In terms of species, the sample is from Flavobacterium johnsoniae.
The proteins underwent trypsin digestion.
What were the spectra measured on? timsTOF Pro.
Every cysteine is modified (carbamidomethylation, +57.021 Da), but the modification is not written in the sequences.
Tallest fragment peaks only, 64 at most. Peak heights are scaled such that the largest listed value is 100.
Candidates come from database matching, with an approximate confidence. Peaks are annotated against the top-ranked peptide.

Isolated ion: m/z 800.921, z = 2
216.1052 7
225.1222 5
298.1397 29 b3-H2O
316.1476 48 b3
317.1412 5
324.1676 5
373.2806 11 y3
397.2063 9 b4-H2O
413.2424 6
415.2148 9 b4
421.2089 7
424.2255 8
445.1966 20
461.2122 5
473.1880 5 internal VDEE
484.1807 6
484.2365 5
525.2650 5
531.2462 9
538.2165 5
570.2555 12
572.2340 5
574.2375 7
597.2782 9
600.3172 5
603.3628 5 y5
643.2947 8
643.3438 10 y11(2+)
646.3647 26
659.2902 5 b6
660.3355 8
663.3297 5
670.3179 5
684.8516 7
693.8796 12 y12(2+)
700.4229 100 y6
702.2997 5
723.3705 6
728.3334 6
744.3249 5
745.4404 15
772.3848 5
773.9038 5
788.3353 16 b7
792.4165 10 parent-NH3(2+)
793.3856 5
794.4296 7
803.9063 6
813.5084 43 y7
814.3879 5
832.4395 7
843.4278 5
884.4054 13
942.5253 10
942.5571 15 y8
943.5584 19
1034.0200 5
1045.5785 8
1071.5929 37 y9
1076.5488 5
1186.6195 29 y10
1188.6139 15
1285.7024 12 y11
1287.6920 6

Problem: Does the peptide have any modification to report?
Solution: No, nothing to report.

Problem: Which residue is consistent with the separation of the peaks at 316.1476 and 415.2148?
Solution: The separation is 99.0672, consistent with valine (V) at residue mass 99.0684.

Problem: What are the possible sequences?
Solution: DVTVDEELPTELLK
Chance of being right: 99%

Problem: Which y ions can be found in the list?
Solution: y3, y5, y6, y7, y8, y9, y10, y11 and y12.

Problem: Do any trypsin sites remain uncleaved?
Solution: No missed sites.

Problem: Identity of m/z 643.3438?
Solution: The ion at m/z 643.3438 is y11(2+), corresponding to the last 11 residues (VDEELPTELLK), charge 2+.